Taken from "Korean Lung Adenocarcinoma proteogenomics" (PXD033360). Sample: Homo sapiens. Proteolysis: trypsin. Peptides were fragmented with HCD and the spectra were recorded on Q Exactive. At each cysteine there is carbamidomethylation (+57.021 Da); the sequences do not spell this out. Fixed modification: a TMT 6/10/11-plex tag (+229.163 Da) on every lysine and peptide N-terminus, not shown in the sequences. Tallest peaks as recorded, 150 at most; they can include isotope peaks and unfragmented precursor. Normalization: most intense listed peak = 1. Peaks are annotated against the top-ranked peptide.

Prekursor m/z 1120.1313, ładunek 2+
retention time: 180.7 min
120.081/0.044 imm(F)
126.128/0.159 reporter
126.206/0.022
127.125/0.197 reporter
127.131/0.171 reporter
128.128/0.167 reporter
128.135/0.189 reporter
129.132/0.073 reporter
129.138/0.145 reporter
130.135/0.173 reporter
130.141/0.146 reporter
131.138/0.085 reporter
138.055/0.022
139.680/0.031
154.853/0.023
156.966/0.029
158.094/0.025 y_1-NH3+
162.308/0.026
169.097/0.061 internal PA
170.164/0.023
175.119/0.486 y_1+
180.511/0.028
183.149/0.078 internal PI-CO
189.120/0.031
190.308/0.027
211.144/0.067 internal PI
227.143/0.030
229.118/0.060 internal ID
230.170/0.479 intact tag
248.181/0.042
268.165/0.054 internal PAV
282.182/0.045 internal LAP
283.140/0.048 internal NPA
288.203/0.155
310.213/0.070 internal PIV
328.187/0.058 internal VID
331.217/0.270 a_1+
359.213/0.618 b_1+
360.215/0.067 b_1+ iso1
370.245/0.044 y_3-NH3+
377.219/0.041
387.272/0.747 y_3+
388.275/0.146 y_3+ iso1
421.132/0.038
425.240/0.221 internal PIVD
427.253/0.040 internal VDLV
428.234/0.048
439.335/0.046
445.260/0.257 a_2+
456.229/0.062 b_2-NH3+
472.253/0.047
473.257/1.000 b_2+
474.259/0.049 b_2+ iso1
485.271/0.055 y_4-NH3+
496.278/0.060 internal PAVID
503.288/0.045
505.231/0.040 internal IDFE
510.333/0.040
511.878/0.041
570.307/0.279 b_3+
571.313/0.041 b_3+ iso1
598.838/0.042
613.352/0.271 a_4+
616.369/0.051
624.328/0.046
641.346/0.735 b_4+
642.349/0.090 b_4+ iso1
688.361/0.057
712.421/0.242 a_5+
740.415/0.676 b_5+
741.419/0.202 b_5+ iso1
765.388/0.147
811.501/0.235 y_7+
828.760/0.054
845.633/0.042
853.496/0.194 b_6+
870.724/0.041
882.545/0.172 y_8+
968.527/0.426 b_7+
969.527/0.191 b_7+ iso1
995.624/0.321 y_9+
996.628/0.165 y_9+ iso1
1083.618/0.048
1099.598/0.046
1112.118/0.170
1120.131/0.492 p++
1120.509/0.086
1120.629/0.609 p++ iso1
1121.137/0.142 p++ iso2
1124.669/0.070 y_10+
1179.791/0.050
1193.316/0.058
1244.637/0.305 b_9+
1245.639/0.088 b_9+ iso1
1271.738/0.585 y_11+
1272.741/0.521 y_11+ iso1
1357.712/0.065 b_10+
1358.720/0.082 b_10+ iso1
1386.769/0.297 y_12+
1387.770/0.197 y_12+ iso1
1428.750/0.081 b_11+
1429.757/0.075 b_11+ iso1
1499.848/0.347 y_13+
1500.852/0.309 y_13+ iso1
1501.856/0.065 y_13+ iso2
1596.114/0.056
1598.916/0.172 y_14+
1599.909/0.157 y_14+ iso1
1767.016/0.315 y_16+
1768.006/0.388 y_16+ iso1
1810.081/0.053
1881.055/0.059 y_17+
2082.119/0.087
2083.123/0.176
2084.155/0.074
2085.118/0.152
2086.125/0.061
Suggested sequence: ENPAVIDFELAPIVDLVR
Est. probability: 98%
Monoisotopic mass: 2238.2463 Da
Error: +0.8 ppm
Intensity explained: 87%
Bond coverage: 13 of 17
Residues the ladder does not order: P12-D15, L16-V17